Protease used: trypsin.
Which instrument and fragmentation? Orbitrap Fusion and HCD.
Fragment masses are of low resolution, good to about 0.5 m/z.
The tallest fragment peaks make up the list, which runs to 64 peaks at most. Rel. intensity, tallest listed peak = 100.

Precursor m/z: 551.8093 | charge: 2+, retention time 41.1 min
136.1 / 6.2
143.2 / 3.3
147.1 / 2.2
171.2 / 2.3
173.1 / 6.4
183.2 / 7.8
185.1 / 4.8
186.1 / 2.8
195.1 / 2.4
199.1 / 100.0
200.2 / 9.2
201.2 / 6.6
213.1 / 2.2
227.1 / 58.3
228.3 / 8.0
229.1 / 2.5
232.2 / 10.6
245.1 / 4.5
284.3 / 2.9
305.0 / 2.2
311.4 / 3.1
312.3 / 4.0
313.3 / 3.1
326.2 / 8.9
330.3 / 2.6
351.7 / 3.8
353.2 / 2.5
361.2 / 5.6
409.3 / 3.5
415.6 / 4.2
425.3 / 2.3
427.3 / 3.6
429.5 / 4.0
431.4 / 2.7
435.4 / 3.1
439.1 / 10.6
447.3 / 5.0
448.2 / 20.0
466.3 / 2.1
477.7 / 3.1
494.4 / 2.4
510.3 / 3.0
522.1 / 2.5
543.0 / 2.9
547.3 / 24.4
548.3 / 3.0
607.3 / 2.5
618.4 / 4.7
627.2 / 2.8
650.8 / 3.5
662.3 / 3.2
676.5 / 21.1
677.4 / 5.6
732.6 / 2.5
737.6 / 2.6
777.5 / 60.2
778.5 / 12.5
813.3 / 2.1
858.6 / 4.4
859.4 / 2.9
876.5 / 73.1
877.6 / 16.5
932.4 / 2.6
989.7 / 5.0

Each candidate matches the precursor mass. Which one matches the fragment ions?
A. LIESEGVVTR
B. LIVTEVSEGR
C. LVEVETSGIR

B = LIVTEVSEGR. Matched b and y ion counts: 5 for A, 12 for B and 3 for C.

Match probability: 0.99
Ion assignments:
* 199.1 = a2+
* 876.5 = y8+
* 777.5 = y7+
* 227.1 = b2+
* 547.3 = y5+
* 676.5 = y6+
* 448.2 = y4+
* 877.6 = y8+ 13C
* 778.5 = y7+ 13C
* 439.1 = y8++
* 232.2 = y2+
* 326.2 = b3+
* 677.4 = y6+ 13C
* 361.2 = y3+
* 989.7 = y9+
* 427.3 = b4+
* 409.3 = b4-H2O+
* 548.3 = y5+ 13C